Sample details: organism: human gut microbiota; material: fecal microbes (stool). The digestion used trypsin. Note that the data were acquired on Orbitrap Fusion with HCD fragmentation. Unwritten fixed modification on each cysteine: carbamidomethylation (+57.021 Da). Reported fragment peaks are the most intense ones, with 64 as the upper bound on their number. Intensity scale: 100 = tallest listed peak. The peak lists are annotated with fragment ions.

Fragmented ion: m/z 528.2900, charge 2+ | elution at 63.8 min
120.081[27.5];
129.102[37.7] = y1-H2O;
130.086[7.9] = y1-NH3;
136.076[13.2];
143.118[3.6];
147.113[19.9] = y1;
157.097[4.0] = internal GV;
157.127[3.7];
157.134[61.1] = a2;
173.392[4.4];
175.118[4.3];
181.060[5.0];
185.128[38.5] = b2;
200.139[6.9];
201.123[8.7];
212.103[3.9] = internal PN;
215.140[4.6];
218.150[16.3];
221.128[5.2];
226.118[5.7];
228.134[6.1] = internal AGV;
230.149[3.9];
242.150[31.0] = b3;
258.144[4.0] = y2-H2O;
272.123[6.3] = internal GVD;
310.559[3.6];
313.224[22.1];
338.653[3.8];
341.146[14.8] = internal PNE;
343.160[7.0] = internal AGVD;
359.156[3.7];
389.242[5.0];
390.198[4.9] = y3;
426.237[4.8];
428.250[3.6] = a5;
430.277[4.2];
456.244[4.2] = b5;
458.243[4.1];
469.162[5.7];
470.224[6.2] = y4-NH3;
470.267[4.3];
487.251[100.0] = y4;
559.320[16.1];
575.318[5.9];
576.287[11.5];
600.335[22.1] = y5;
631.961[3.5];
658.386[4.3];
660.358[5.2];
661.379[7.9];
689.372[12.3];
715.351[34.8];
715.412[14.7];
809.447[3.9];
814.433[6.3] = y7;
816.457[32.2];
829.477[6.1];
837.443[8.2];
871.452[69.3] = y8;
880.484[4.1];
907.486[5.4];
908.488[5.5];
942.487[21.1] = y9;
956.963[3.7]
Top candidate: LAGVDIPNEK
Match probability: 99%
Modifications: none | Calculated mass: 1054.5659 Da | Precursor error: -0.4 ppm | Bonds covered: 7 of 9